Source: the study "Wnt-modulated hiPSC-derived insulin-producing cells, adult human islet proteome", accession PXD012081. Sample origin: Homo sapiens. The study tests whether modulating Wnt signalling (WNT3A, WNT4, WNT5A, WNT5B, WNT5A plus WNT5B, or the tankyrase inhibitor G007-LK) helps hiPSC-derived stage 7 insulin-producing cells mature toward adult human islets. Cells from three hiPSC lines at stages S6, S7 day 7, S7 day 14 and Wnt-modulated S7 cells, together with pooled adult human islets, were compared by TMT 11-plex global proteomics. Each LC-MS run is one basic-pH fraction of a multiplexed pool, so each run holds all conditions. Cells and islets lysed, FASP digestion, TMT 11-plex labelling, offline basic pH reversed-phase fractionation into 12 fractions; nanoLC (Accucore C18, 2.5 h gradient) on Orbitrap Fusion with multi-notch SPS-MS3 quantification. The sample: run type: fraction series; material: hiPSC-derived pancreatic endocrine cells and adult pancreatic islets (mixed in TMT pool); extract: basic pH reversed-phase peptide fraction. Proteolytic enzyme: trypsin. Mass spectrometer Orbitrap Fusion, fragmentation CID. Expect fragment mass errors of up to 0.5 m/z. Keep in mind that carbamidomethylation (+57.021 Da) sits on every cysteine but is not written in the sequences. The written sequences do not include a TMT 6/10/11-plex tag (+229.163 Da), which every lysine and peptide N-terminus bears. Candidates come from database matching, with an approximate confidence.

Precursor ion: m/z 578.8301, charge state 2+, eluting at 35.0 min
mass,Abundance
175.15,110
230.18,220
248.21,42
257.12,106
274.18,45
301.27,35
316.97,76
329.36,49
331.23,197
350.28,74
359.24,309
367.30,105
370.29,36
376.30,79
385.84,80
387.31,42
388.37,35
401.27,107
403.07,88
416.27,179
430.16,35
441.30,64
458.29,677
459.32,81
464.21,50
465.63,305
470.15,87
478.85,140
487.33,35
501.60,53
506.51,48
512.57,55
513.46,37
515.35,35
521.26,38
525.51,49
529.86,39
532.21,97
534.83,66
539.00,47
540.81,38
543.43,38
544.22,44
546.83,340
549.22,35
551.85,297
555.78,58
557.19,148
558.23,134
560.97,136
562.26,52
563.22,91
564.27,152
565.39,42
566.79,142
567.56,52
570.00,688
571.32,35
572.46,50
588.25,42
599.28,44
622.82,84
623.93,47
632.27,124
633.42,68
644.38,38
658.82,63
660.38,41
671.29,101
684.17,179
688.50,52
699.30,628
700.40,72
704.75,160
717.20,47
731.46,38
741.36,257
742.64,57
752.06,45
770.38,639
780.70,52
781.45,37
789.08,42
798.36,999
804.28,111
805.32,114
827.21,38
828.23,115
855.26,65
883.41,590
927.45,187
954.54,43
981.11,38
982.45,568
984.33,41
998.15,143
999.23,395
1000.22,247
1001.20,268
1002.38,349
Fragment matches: 175.15 (y1) | 274.18 (y2) | 387.31 (y3) | 458.29 (y4) | 644.38 (y6) | 741.36 (y7) | 798.36 (y8) | 359.24 (b1) | 416.27 (b2) | 699.30 (b5) | 770.38 (b6) | 883.41 (b7) | 982.45 (b8) | 257.12 (y2-17) | 441.30 (y4-17) | 781.45 (y8-17) | 331.23 (a1) | 671.29 (a5) | 954.54 (a8) | 570.00 (parent-18^2) | 459.32 (y4 iso1) | 700.40 (b5 iso1)
Peptide: EGPGEAIVR 99%
Modified residues: only the fixed ones; Error: +0.5 ppm; Explained intensity: 47%; Cleavages seen: 7 of 8; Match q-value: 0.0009; From protein: Neural cell adhesion molecule L1 (L1CAM, P32004); Protein positions: 999-1007; Organism: Homo sapiens